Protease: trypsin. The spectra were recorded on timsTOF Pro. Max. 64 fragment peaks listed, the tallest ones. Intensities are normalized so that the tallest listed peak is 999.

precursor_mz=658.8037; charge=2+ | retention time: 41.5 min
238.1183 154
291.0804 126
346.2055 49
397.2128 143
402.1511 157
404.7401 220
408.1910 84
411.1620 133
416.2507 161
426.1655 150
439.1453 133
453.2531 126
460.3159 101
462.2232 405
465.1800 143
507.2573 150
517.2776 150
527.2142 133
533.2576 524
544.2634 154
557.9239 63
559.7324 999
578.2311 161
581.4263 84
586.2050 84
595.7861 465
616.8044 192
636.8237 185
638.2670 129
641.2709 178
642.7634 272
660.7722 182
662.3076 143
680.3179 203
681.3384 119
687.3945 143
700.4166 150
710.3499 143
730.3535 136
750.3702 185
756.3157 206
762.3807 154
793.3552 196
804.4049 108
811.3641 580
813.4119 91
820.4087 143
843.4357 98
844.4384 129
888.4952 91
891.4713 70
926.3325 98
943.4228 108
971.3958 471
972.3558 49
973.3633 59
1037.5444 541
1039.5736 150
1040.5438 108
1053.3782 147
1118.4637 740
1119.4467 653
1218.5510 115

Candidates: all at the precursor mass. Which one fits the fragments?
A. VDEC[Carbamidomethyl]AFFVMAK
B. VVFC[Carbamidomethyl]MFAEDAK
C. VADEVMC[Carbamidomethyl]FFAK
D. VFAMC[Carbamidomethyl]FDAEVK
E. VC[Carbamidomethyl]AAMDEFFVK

Option B. Matched b and y ion counts: 0 for A, 7 for B, 0 for C, 1 for D and 0 for E.

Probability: 99%
Peak assignments: y9++ 559.7324, y9 1118.4637, y7 811.3641, y5 533.2576, y8 971.3958, y4 462.2232, y6 680.3179, y7-H2O 793.3552, y6-H2O 662.3076, internal FC[Carbamidomethyl]M 439.1453